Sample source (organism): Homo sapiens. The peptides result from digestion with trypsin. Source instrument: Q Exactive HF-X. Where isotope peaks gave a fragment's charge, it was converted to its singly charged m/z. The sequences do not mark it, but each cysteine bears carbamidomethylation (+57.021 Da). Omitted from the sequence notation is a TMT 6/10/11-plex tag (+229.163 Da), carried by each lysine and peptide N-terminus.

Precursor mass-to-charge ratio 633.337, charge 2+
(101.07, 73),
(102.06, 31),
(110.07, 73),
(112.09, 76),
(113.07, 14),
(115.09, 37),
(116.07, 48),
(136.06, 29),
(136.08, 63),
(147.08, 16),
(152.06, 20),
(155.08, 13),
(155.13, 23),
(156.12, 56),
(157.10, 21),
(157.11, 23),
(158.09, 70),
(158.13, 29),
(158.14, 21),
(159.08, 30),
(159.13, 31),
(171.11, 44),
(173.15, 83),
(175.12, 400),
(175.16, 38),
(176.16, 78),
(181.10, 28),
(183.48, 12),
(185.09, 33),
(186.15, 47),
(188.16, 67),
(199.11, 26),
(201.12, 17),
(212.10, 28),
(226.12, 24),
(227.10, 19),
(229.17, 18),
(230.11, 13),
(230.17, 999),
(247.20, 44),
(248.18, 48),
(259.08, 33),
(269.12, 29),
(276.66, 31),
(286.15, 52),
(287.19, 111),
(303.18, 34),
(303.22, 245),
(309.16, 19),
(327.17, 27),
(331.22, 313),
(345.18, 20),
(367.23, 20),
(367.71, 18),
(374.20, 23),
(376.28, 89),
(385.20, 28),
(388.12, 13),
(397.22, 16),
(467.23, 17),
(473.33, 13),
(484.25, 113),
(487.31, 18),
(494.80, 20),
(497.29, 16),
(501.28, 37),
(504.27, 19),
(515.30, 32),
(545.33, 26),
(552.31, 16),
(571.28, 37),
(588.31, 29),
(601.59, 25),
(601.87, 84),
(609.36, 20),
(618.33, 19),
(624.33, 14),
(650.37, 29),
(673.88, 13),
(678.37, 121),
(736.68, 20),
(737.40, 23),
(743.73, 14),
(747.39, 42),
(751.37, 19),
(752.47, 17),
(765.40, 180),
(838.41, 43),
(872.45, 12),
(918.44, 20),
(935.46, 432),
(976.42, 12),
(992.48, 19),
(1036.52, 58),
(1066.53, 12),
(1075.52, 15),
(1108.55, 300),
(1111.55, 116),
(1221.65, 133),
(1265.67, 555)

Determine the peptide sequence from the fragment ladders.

The 2+ precursor ion, m/z 633.337, has neutral mass 1264.659 Da.

y fragments, read from the C-terminus, starting with one water and one proton (19.018):
y1 175.12: +156.10 = R
y2 303.18: +128.06 = Q
y4 501.28: +198.10 = a gap that may be P + T (this step gives no order)
y5 588.31: +87.03 = S
y6 751.37: +163.06 = Y
y7 838.41: +87.04 = S
y8 935.46: +97.05 = P
Taking the last y ion from MH+ leaves 330.21 = T with the terminal +229.16

With a proton (1.007) as the starting point, the b ladder from the N-terminus reads:
b1 331.22: +330.21 = T with the terminal +229.16
b3 515.30: +184.08 = a gap that may be P + S (this step gives no order)
b4 678.37: +163.07 = Y
b5 765.40: +87.03 = S

Reading, N- to C-terminus: TPSYS<198.10>QR (unresolved stretches are given as masses).

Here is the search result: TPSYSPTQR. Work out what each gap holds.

PT weighs 198.100, for the gap of 198.10.
Whole peptide: calculated 1264.661 Da, measured 1264.659.

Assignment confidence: 99%
Labelled peaks: 230.17 whole tag; 1265.67 prec; 935.46 y8; 175.12 y1; 331.22 b1; 303.22 a1; 765.40 b5; 678.37 b4; 484.25 y4-NH3; 112.09 Imm-R-NH3; 101.07 Imm-Q; 158.09 y1-NH3; 136.08 Imm-Y; 286.15 y2-NH3; 838.41 y7; 747.39 b5-H2O; 501.28 y4; 571.28 y5-NH3; 303.18 y2; 515.30 b3; 650.37 a4; 588.31 y5; 327.17 int PTQ; 737.40 a5; 157.11 y1-H2O; 309.16 int PTQ-H2O; 751.37 y6; 487.31 a3; 497.29 b3-H2O; 624.33 prec-H2O(2+)